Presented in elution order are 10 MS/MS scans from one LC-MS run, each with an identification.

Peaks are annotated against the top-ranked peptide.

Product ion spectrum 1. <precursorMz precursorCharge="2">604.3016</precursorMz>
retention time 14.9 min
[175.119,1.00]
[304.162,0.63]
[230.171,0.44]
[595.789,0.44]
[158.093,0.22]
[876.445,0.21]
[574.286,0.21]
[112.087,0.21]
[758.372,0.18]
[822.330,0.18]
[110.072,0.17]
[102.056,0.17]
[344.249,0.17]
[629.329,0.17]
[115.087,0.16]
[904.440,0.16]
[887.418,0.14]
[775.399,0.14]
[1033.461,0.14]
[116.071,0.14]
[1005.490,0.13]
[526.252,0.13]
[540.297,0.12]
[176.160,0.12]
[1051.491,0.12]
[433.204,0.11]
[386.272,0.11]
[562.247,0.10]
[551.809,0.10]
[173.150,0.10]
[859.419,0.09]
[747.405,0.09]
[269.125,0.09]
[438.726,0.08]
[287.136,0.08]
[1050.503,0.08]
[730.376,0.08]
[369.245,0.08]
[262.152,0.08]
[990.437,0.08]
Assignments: 102.056 [imm(E)], 112.087 [imm(R-NH3)], 158.093 [y1-NH3], 175.119 [y1], 230.171 [intact tag], 287.136 [y2-NH3], 304.162 [y2], 386.272 [b1], 433.204 [y3], 562.247 [y4], 595.789 [precursor-NH3 2+], 629.329 [b3-NH3], 747.405 [a4], 758.372 [b4-NH3], 775.399 [b4], 822.330 [y6], 876.445 [a5], 887.418 [b5-NH3], 904.440 [b5]
Peptide matches: {"[TMT6plex]-RMEEEER": "99%"}
Monoisotopic mass: 1206.5866 Da

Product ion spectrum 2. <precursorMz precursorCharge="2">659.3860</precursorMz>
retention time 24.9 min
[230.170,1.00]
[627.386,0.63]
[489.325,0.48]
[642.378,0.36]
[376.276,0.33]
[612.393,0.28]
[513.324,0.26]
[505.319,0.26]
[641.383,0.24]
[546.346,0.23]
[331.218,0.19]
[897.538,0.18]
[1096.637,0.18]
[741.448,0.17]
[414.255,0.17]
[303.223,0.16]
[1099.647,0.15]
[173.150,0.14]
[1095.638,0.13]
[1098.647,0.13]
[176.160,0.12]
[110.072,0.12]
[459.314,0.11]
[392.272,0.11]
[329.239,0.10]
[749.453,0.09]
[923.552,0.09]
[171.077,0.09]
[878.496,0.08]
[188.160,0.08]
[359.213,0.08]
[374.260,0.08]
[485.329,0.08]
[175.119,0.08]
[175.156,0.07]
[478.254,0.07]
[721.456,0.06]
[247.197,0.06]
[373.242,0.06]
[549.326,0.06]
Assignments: 110.072 [imm(H)], 230.170 [intact tag], 303.223 [a1], 331.218 [b1], 376.276 [y1], 414.255 [b2-CH4SO], 478.254 [b2], 505.319 [y2], 513.324 [b3-CH4SO], 549.326 [a3], 612.393 [b4-CH4SO], 627.386 [precursor-CH4SO 2+], 642.378 [y3], 741.448 [y4], 749.453 [b5-CH4SO], 878.496 [b6-CH4SO], 923.552 [y6-CH4SO]
Peptide matches: {"[TMT6plex]-TM[Oxidation]VVHEK[TMT6plex]": "99%"}
Monoisotopic mass: 1316.7528 Da

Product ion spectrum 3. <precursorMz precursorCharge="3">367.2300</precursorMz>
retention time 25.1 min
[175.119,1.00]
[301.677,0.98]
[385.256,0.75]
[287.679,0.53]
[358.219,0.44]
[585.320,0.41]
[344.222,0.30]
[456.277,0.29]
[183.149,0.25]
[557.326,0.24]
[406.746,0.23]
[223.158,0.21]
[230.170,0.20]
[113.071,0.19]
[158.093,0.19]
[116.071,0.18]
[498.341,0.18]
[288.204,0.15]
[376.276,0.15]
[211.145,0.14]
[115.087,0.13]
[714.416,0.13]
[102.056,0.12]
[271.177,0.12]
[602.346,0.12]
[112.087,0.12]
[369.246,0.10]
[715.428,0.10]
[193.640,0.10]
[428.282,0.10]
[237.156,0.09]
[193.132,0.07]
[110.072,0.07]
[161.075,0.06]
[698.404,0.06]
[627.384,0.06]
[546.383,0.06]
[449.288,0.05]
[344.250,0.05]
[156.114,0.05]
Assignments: 102.056 [imm(E)], 112.087 [imm(R-NH3)], 158.093 [y1-NH3], 175.119 [y1], 183.149 [int(LP-CO)], 193.132 [y3 2+], 193.640 [b1 2+], 211.145 [int(LP)], 230.170 [intact tag], 237.156 [b2 2+], 271.177 [y2-NH3], 288.204 [y2], 301.677 [b3 2+], 358.219 [b4 2+], 385.256 [y3], 406.746 [b5 2+], 456.277 [b2-NH3], 498.341 [y4], 585.320 [b3-NH3], 602.346 [b3], 627.384 [y5], 698.404 [b4-NH3], 714.416 [y6], 715.428 [b4]
Peptide matches: {"[TMT6plex]-RSELPLR": "90%"}
Monoisotopic mass: 1098.6712 Da

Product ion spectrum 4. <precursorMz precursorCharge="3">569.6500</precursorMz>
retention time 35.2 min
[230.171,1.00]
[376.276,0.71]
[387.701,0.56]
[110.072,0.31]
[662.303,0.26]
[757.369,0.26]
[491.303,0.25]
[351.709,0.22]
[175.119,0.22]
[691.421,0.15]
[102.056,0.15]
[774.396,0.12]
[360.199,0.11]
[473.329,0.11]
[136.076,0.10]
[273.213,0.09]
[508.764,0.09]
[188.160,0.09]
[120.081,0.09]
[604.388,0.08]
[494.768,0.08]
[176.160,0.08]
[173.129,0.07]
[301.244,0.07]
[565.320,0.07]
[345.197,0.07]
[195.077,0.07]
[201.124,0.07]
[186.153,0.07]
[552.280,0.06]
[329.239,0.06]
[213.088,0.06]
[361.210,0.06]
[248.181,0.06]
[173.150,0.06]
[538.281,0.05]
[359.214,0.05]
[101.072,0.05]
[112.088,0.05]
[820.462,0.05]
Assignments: 102.056 [imm(E)], 112.088 [imm(R-NH3)], 230.171 [intact tag], 345.197 [b1], 376.276 [y1], 387.701 [b5 2+], 491.303 [y2], 508.764 [b7 2+], 552.280 [b8 2+], 604.388 [y3], 691.421 [y4], 757.369 [b5-NH3], 774.396 [b5], 820.462 [y5]
Peptide matches: {"[TMT6plex]-DRGTDLESLDK[TMT6plex]": "99%"}
Monoisotopic mass: 1705.9252 Da

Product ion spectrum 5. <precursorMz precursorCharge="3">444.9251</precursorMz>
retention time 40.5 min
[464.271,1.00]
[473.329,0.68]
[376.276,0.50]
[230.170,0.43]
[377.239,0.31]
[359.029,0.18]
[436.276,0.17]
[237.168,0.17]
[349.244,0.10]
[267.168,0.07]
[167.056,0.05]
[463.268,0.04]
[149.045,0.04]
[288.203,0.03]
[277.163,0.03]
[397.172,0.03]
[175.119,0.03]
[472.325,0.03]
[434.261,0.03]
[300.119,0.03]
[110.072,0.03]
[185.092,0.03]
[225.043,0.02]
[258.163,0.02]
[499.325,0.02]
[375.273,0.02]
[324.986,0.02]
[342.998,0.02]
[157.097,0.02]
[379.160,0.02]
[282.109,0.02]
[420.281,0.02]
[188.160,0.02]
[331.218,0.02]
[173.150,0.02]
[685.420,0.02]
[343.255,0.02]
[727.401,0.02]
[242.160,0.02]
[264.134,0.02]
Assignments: 157.097 [int(SP-CO)], 185.092 [int(SP)], 230.170 [intact tag], 237.168 [y2 2+], 282.109 [int(PSD-H2O)], 300.119 [int(PSD)], 349.244 [a1], 376.276 [y1], 377.239 [b1], 397.172 [int(PPSD)], 436.276 [a2], 464.271 [b2], 473.329 [y2], 727.401 [b5-H2O]
Peptide matches: {"[TMT6plex]-FSPPSDPK[TMT6plex]": "98%"}
Monoisotopic mass: 1331.7491 Da

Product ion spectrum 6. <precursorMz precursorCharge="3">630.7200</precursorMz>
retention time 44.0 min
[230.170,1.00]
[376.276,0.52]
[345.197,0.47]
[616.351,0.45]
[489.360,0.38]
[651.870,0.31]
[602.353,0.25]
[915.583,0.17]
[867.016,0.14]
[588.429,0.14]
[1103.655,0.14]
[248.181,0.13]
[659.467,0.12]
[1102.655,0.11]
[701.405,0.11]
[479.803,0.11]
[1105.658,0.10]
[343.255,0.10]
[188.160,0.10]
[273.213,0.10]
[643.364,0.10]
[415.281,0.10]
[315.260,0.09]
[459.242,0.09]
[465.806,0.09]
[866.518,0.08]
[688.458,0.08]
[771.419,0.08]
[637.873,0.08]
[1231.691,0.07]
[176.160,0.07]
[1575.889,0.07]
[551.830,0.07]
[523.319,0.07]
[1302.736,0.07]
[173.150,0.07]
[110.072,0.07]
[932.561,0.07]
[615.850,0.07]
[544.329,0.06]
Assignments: 230.170 [intact tag], 315.260 [a1], 343.255 [b1], 376.276 [y1], 415.281 [b3 2+], 479.803 [b4 2+], 489.360 [y2], 523.319 [b5 2+], 551.830 [b6 2+], 588.429 [y3], 616.351 [b7 2+], 651.870 [b8 2+], 659.467 [y4], 701.405 [b9 2+], 932.561 [y7], 1102.655 [b6], 1103.655 [b6 isotope], 1231.691 [b7], 1302.736 [b8]
Peptide matches: {"[TMT6plex]-IK[TMT6plex]EESGEAVLK[TMT6plex]": "90%"}
Monoisotopic mass: 1889.1442 Da

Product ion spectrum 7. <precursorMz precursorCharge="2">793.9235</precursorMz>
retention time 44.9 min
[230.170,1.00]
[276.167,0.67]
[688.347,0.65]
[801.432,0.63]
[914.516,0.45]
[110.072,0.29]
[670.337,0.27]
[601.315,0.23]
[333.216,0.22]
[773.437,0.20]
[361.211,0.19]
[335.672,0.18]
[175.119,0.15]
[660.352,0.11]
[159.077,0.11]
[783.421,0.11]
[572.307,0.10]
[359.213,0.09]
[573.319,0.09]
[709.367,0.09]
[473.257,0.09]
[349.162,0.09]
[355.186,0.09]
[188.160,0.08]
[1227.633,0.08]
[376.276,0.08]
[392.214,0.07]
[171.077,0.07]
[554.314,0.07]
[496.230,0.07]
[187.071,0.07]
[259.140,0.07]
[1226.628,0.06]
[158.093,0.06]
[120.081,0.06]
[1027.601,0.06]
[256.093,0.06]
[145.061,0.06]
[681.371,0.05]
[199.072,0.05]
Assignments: 110.072 [imm(H)], 120.081 [imm(F)], 158.093 [y1-NH3], 175.119 [y1], 230.170 [intact tag], 259.140 [y2-NH3], 276.167 [y2], 333.216 [a1], 349.162 [int(PNH)], 361.211 [b1], 496.230 [int(PNHF)], 572.307 [b3], 681.371 [a4], 709.367 [b4], 1226.628 [y10], 1227.633 [y10 isotope]
Peptide matches: {"[TMT6plex]-MPNHFLQVDTR": "99%"}
Monoisotopic mass: 1585.8238 Da

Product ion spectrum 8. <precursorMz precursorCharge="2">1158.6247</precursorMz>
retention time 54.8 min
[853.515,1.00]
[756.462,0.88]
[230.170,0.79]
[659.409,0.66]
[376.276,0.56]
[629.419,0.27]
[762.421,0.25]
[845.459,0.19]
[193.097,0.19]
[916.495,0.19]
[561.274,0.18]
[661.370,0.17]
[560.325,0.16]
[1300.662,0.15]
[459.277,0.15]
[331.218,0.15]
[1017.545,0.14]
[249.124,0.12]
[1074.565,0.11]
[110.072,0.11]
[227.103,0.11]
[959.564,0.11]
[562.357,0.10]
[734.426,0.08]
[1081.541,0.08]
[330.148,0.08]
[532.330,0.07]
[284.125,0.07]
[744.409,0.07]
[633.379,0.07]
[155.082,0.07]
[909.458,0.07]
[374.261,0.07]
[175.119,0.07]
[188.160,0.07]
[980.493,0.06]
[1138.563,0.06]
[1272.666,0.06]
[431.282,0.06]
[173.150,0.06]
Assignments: 155.082 [int(GP)], 227.103 [int(PE)], 230.170 [intact tag], 284.125 [int(GPE)], 331.218 [b1], 376.276 [y1], 431.282 [a2], 459.277 [b2], 532.330 [a3], 560.325 [b3], 562.357 [y2], 633.379 [a4], 659.409 [y3], 661.370 [b4], 734.426 [a5], 744.409 [b5-H2O], 756.462 [y4], 762.421 [b5], 845.459 [b6-CH4SO], 853.515 [y5], 909.458 [b6], 916.495 [b7-CH4SO], 980.493 [b7], 1017.545 [b8-CH4SO], 1074.565 [b9-CH4SO], 1081.541 [b8], 1138.563 [b9], 1300.662 [b11-CH4SO]
Peptide matches: {"[TMT6plex]-TQTTTM[Oxidation]ATGPEVPPPWK[TMT6plex]": "99%"}
Monoisotopic mass: 2315.2237 Da

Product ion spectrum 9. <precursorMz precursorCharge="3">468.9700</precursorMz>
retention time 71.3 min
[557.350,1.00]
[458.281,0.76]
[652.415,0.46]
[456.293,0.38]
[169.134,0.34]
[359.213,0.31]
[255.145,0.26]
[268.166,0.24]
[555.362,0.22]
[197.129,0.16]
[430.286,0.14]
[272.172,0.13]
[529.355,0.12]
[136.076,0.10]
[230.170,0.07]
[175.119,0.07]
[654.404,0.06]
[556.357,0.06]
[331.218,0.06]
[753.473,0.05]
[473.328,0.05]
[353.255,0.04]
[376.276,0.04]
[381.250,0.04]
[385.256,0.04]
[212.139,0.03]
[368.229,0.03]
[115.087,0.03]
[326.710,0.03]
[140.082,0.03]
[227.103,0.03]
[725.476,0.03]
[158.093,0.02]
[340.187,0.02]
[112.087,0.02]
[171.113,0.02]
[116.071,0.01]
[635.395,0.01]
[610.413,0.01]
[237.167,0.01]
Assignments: 112.087 [imm(R-NH3)], 158.093 [y1-NH3], 169.134 [int(VP-CO)], 171.113 [int(VA)], 175.119 [y1], 197.129 [int(VP)], 230.170 [intact tag], 255.145 [y2-NH3], 268.166 [int(PVA)], 272.172 [y2], 326.710 [y6 2+], 331.218 [a1], 359.213 [b1], 368.229 [y3-NH3], 381.250 [int(PVAL)], 385.256 [y3], 430.286 [a2], 456.293 [y4], 458.281 [b2], 529.355 [a3], 555.362 [y5], 557.350 [b3], 652.415 [y6], 654.404 [b4], 725.476 [a5], 753.473 [b5]
Peptide matches: {"[TMT6plex]-EVVPVPVALPR": "90%"}
Monoisotopic mass: 1403.8703 Da

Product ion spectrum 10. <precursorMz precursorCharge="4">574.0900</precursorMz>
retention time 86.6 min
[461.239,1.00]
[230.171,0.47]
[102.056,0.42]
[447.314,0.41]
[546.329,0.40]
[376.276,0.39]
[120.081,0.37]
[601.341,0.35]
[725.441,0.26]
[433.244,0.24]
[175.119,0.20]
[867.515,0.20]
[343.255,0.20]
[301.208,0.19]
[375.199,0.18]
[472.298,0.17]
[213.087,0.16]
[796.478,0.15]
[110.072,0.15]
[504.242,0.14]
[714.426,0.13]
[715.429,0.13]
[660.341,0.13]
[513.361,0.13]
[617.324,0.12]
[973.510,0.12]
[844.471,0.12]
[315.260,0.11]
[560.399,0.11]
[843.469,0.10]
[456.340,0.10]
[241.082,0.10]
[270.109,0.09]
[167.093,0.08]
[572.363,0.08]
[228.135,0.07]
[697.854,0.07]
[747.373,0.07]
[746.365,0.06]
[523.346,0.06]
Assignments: 230.171 [intact tag], 270.109 [int(GPD)], 315.260 [a1], 343.255 [b1], 376.276 [y1], 447.314 [y2], 456.340 [b2], 513.361 [b3], 560.399 [y3], 725.441 [b5], 796.478 [b6], 867.515 [b7]
Peptide matches: {"[TMT6plex]-LLGPDAAINLADPDGALAK[TMT6plex]": "90%"}
Monoisotopic mass: 2292.3095 Da
Likely interfering peptide: [TMT6plex]-IEELEEEIEAER/3 at m/z 573.30, with 175.119 [y1], 375.199 [y3], 472.298 [b2], 504.242 [y4], 601.341 [b3], 617.324 [y5], 714.426 [b4], 746.365 [y6], 843.469 [b5]

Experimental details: The analysed material came from Mus musculus. Recorded for this sample: material: skeletal muscle. Protease for the digest: trypsin. Acquisition was done on Q Exactive HF.